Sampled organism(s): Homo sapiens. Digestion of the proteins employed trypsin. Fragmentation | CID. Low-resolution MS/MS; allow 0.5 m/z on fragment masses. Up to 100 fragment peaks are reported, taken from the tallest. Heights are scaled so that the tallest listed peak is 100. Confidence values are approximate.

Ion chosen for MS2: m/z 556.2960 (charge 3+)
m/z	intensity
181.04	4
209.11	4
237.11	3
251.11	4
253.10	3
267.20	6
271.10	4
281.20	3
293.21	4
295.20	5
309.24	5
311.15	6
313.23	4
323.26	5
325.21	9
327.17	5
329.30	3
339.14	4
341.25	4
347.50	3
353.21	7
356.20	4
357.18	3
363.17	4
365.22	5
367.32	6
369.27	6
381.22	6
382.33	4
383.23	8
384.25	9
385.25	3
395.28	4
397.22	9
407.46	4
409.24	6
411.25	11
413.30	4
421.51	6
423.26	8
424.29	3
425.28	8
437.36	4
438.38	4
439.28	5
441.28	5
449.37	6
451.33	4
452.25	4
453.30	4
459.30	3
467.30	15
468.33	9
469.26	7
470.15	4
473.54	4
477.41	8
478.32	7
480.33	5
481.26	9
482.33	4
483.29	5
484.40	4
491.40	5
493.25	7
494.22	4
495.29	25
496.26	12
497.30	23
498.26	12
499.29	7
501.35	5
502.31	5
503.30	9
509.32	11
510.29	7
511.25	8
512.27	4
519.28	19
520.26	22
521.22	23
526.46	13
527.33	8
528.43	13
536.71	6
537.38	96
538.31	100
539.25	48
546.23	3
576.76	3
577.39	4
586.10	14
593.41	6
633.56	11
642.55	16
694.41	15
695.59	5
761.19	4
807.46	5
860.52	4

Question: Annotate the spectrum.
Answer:
537.38 b10++
497.30 b5
642.55 y11++
694.41 y6
586.10 y10++
528.43 y9++
633.56 y11-H2O++
384.25 b4
593.41 y5
807.46 y7
695.59 y6 isotope
860.52 b8
271.10 b3
385.25 b4 isotope

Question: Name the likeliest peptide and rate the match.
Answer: VGNIIDTM(ox)ITDAFLK
Match confidence: 99%

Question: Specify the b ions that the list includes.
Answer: b3, b4, b5, b8 and b10.

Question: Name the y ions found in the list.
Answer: y5, y6, y7, y9, y10 and y11.